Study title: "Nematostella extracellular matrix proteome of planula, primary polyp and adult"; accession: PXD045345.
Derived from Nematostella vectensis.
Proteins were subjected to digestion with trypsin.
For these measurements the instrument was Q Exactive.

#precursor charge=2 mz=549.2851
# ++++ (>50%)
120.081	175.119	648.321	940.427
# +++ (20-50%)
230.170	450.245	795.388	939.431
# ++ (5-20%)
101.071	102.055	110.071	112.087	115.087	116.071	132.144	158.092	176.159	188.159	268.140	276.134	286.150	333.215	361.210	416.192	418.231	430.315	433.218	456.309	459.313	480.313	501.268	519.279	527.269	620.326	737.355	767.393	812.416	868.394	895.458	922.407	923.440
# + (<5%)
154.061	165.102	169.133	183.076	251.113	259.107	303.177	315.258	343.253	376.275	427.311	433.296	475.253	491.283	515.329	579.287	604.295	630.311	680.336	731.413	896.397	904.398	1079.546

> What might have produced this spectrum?
[TMT6plex]-MGTEFQR (99%)

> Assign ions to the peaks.
101.07 is immonium Q, 102.06 is immonium E, 112.09 is immonium R-NH3, 120.08 is immonium F, 158.09 is y(1)-NH3, 175.12 is y(1), 230.17 is tag ion, 276.13 is internal FQ, 286.15 is y(2)-NH3, 303.18 is y(2), 333.22 is a(1), 361.21 is b(1), 418.23 is b(2), 433.22 is y(3)-NH3, 450.25 is y(3), 491.28 is a(3), 501.27 is b(3)-H2O, 519.28 is b(3), 579.29 is y(4), 620.33 is a(4), 630.31 is b(4)-H2O, 648.32 is b(4), 680.34 is y(5), 737.36 is y(6), 767.39 is a(5), 795.39 is b(5), 895.46 is a(6), 923.44 is b(6)

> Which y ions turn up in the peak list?
y1, y2, y3, y4, y5 and y6.

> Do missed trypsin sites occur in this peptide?
No missed cleavages.

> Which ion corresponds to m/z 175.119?
mz=175.119; ion=y(1); description=the last residue (R), charge 1+

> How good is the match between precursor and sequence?
With a calculated m/z of 549.2842, the error comes to +1.7 ppm.